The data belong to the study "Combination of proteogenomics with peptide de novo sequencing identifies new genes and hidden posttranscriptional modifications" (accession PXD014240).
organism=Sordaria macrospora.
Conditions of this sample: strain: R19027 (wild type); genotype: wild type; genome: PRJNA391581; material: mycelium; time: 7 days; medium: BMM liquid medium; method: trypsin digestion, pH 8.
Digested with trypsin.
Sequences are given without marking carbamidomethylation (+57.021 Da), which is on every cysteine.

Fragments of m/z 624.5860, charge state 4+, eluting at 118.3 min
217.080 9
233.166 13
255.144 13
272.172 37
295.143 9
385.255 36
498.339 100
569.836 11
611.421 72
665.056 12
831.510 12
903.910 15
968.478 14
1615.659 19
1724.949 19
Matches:
#1 TDGLTPSQLTFFLENGYLIIPR: probable
Modifications: none
Monoisotopic mass: 2494.3108 Da
Error: +1.6 ppm
Explained intensity: 74%
Backbone bonds with an ion: 6 of 21
Protein's organism: Sordaria macrospora
Precursor neutral mass: 2494.315 Da
Residues whose order the peaks leave open: T1-D2, G3-N15, G16-Y17, P21-R22
Fragment assignments: 217.080 b(2), 255.144 y(2)-NH3, 272.172 y(2), 295.143 internal-FF, 385.255 y(3), 498.339 y(4), 611.421 y(5), 831.510 y(7)